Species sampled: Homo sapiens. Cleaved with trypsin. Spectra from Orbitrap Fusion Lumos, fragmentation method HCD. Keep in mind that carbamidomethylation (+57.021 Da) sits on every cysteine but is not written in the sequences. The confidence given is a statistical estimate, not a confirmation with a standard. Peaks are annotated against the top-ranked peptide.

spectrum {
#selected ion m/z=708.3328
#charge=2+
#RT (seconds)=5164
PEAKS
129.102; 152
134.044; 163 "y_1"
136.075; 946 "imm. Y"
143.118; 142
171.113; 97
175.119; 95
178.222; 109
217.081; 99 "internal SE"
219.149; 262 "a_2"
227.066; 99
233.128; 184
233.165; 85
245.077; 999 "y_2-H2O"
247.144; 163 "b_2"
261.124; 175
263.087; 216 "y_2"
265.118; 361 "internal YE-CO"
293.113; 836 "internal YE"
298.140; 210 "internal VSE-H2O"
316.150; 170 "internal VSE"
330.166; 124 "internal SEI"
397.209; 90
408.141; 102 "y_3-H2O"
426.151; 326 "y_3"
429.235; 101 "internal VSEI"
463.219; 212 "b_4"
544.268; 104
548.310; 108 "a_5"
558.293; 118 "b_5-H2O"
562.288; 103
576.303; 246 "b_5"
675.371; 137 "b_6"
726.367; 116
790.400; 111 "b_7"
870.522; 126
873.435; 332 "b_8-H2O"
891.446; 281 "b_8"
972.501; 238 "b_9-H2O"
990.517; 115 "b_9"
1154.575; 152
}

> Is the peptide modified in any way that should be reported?
Nope.

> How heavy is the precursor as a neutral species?
By the relation M = (m/z − 1.00728) × 2, M is 1414.651 Da.

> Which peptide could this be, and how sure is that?
FVSEIVDTVYED (99%)